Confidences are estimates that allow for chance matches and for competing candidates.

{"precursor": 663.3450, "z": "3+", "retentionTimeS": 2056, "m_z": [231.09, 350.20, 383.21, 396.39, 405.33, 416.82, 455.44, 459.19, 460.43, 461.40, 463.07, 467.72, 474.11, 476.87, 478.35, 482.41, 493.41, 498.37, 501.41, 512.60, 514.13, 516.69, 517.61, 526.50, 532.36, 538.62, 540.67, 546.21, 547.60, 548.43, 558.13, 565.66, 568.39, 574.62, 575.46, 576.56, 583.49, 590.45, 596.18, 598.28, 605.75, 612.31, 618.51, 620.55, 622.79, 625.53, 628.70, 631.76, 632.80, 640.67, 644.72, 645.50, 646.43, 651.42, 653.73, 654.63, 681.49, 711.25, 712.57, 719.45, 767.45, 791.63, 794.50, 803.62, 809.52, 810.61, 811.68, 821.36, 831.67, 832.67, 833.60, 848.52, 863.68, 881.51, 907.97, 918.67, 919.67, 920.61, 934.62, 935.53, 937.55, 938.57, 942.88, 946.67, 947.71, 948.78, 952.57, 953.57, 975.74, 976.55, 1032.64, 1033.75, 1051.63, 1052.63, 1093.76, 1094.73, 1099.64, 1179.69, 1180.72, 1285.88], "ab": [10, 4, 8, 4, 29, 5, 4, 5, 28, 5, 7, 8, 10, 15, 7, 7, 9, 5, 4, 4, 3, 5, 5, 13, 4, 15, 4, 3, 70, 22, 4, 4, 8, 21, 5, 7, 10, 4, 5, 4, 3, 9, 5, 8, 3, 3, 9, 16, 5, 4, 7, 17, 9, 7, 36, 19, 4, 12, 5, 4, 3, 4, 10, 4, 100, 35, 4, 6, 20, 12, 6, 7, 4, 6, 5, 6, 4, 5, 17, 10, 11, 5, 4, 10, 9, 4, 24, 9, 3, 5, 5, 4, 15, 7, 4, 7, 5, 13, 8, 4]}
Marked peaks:
mz,ion
383.21,y3+ +AHR
482.41,y4+ +V
583.49,y5+ +T
712.57,y6+ +E
809.52,y7+ +P
405.33,y7++
937.55,y8+ +Q
711.25,y13++
568.39,b5+
681.49,b6+ +I
794.50,b7+ +L
881.51,b8+ +S
952.57,b9+ +A
476.87,b9++
1051.63,b10+ +V
526.50,b10++
1179.69,b11+ +Q
803.62,b15++
645.50,y12-H2O++
810.61,y7+ iso1
938.57,y8+ iso1
953.57,b9+ iso1
1052.63,b10+ iso1
1180.72,b11+ iso1
Possible peptides:
* DSDHIILSAVQPETVAHR (99%)
Modifications: none
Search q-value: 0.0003
Protein match: Extracellular matrix regulatory protein A (remA, Q7WY72)
Position in protein: 59-76
Taxon: Bacillus subtilis
Neutral mass: 1987.013 Da
Residues the ladder does not order: D1-I5, A16-R18

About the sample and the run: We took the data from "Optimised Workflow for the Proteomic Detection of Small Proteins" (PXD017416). The analysed material came from Bacillus subtilis subsp. subtilis str. 168. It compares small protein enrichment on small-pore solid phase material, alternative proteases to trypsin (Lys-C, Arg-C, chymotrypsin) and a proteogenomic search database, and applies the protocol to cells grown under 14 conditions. Recorded for this sample: strain: 168 trp+; material: cells (intracellular proteins); extract: Arg-C digest; method: LTQ Orbitrap Elite, CID. Digestion of the proteins employed trypsin. Precursor fragmentation: CID. Expect fragment mass errors of up to 0.5 m/z.